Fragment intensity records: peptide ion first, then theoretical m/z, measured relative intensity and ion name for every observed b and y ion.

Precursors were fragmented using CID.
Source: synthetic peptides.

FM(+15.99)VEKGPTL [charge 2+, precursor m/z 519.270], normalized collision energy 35
- 233.150; 2 <y2>
- 258.163; 1 <y5^2+>
- 295.111; 39 <b2>
- 326.162; 1 <b5^2+>
- 330.202; 5 <y3>
- 354.673; 1 <b6^2+>
- 372.219; 1 <y7^2+>
- 387.224; 5 <y4>
- 394.180; 17 <b3>
- 403.199; 3 <b7^2+>
- 445.736; 12 <y8^2+>
- 453.723; 35 <b8^2+>
- 515.319; 1 <y5>
- 523.222; 2 <b4>
- 644.361; 28 <y6>
- 651.317; 3 <b5>
- 708.339; 3 <b6>
- 743.430; 100 <y7>
- 805.391; 1 <b7>
- 890.465; 3 <y8>
- 906.439; 6 <b8>

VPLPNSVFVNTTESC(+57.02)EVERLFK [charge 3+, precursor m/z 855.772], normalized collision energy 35
- 282.187; 1 <y4^2+>
- 294.181; 1 <y2>
- 310.213; 2 <b3>
- 396.242; 1 <y6^2+>
- 407.265; 1 <y3>
- 521.308; 1 <b5>
- 563.366; 2 <y4>
- 608.340; 1 <b6>
- 648.816; 1 <y10^2+>
- 692.409; 2 <y5>
- 699.340; 1 <y11^2+>
- 707.409; 2 <b7>
- 749.864; 1 <y12^2+>
- 791.477; 2 <y6>
- 806.885; 3 <y13^2+>
- 856.420; 1 <y14^2+>
- 920.520; 1 <y7>
- 929.954; 15 <y15^2+>
- 953.545; 2 <b9>
- 979.488; 6 <y16^2+>
- 1023.004; 5 <y17^2+>
- 1067.588; 1 <b10>
- 1080.026; 5 <y18^2+>
- 1080.551; 7 <y8>
- 1128.552; 100 <y19^2+>
- 1136.568; 4 <b20^2+>
- 1167.583; 3 <y9>
- 1168.636; 2 <b11>
- 1185.094; 21 <y20^2+>
- 1210.102; 1 <b21^2+>
- 1233.620; 4 <y21^2+>
- 1269.684; 1 <b12>
- 1296.625; 1 <y10>
- 1397.673; 1 <y11>
- 1398.726; 1 <b13>
- 1485.758; 1 <b14>
- 1498.721; 1 <y12>
- 1612.764; 1 <y13>
- 1711.832; 1 <y14>
- 1774.832; 1 <b16>
- 1858.900; 1 <y15>
- 1873.900; 1 <b17>

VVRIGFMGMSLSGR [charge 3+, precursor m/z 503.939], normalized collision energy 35
- 175.119; 13 <y1>
- 199.144; 6 <b2>
- 216.632; 5 <y4^2+>
- 232.140; 17 <y2>
- 260.148; 16 <y5^2+>
- 263.179; 2 <b5^2+>
- 319.172; 83 <y3>
- 325.668; 11 <y6^2+>
- 354.179; 6 <y7^2+>
- 355.245; 10 <b3>
- 402.233; 33 <b7^2+>
- 419.699; 15 <y8^2+>
- 430.744; 22 <b8^2+>
- 432.257; 57 <y4>
- 468.329; 19 <b4>
- 493.233; 9 <y9^2+>
- 496.264; 84 <b9^2+>
- 519.289; 100 <y5>
- 521.744; 15 <y10^2+>
- 525.351; 10 <b5>
- 539.780; 69 <b10^2+>
- 578.286; 25 <y11^2+>
- 596.323; 44 <b11^2+>
- 639.839; 30 <b12^2+>
- 650.329; 42 <y6>
- 656.337; 31 <y12^2+>
- 668.349; 8 <b13^2+>
- 672.419; 24 <b6>
- 707.350; 37 <y7>
- 803.460; 27 <b7>
- 838.391; 3 <y8>
- 860.481; 21 <b8>
- 991.522; 6 <b9>
- 1042.481; 5 <y10>
- 1078.554; 1 <b10>

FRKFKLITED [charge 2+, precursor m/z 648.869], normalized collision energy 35
- 263.087; 2 <y2>
- 304.177; 3 <b2>
- 354.221; 2 <b5^2+>
- 364.135; 8 <y3>
- 410.763; 3 <b6^2+>
- 432.272; 3 <b3>
- 433.237; 1 <y7^2+>
- 467.305; 23 <b7^2+>
- 477.219; 3 <y4>
- 497.284; 2 <y8^2+>
- 517.829; 42 <b8^2+>
- 575.335; 2 <y9^2+>
- 579.340; 4 <b4>
- 582.350; 100 <b9^2+>
- 590.303; 5 <y5>
- 707.435; 17 <b5>
- 718.398; 3 <y6>
- 820.519; 18 <b6>
- 865.467; 3 <y7>
- 933.603; 49 <b7>
- 993.562; 5 <y8>
- 1034.651; 3 <b8>
- 1149.663; 1 <y9>

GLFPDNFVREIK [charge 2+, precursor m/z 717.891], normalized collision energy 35
- 260.197; 7 <y2>
- 318.181; 5 <b3>
- 389.239; 1 <y3>
- 396.242; 1 <y6^2+>
- 415.234; 1 <b4>
- 453.264; 10 <y7^2+>
- 510.777; 2 <y8^2+>
- 523.775; 1 <b9^2+>
- 530.261; 2 <b5>
- 545.341; 9 <y4>
- 559.304; 100 <y9^2+>
- 588.296; 4 <b10^2+>
- 632.838; 54 <y10^2+>
- 644.304; 6 <b6>
- 644.409; 6 <y5>
- 644.838; 6 <b11^2+>
- 689.380; 1 <y11^2+>
- 791.372; 4 <b7>
- 791.477; 4 <y6>
- 890.441; 1 <b8>
- 905.520; 26 <y7>
- 1020.547; 4 <y8>
- 1046.542; 3 <b9>
- 1117.600; 39 <y9>
- 1175.584; 23 <b10>
- 1264.668; 2 <y10>
- 1288.668; 15 <b11>

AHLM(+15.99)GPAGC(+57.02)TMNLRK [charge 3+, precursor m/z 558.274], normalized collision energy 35
- 209.103; 18 <b2>
- 235.115; 1 <b4^2+>
- 303.214; 1 <y2>
- 312.152; 1 <b6^2+>
- 322.187; 11 <b3>
- 331.194; 2 <y5^2+>
- 347.671; 1 <b7^2+>
- 376.181; 2 <b8^2+>
- 381.718; 3 <y6^2+>
- 416.298; 1 <y3>
- 456.197; 2 <b9^2+>
- 461.733; 3 <y7^2+>
- 469.223; 5 <b4>
- 490.244; 4 <y8^2+>
- 506.721; 2 <b10^2+>
- 525.763; 13 <y9^2+>
- 526.244; 6 <b5>
- 530.341; 7 <y4>
- 572.241; 1 <b11^2+>
- 574.289; 5 <y10^2+>
- 602.800; 21 <y11^2+>
- 623.297; 1 <b6>
- 629.262; 1 <b12^2+>
- 661.381; 5 <y5>
- 676.318; 35 <y12^2+>
- 685.804; 1 <b13^2+>
- 694.334; 3 <b7>
- 732.860; 100 <y13^2+>
- 751.356; 4 <b8>
- 762.429; 6 <y6>
- 763.855; 6 <b14^2+>
- 801.389; 1 <y14^2+>
- 911.386; 2 <b9>
- 922.460; 1 <y7>
- 979.481; 1 <y8>
- 1012.434; 1 <b10>
- 1050.518; 1 <y9>
- 1143.474; 1 <b11>
- 1147.571; 1 <y10>
- 1204.593; 1 <y11>
- 1257.517; 1 <b12>
- 1370.601; 1 <b13>

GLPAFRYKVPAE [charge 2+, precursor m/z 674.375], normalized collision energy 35
- 219.098; 3 <y2>
- 268.166; 1 <b3>
- 316.150; 48 <y3>
- 339.203; 1 <b4>
- 415.219; 12 <y4>
- 431.743; 3 <y7^2+>
- 467.269; 1 <b8^2+>
- 486.271; 1 <b5>
- 505.277; 1 <y8^2+>
- 516.803; 7 <b9^2+>
- 540.795; 1 <y9^2+>
- 543.314; 1 <y5>
- 565.329; 4 <b10^2+>
- 589.322; 100 <y10^2+>
- 600.848; 9 <b11^2+>
- 642.372; 3 <b6>
- 645.864; 1 <y11^2+>
- 706.377; 1 <y6>
- 805.436; 2 <b7>
- 862.478; 12 <y7>
- 933.531; 21 <b8>
- 1009.547; 3 <y8>
- 1032.599; 92 <b9>
- 1080.584; 1 <y9>
- 1129.652; 1 <b10>
- 1177.636; 4 <y10>
- 1200.689; 1 <b11>

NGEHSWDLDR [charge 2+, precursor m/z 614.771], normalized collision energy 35
- 172.072; 1 <b2>
- 175.119; 5 <y1>
- 290.146; 4 <y2>
- 301.114; 13 <b3>
- 356.146; 1 <b6^2+>
- 403.230; 67 <y3>
- 413.659; 1 <b7^2+>
- 438.173; 24 <b4>
- 464.717; 87 <y7^2+>
- 470.201; 1 <b8^2+>
- 518.257; 25 <y4>
- 525.205; 17 <b5>
- 527.715; 1 <b9^2+>
- 529.239; 13 <y8^2+>
- 557.749; 34 <y9^2+>
- 704.336; 43 <y5>
- 711.284; 7 <b6>
- 791.368; 100 <y6>
- 826.311; 48 <b7>
- 928.427; 64 <y7>
- 939.396; 5 <b8>
- 1054.422; 28 <b9>
- 1057.470; 3 <y8>
- 1114.491; 1 <y9>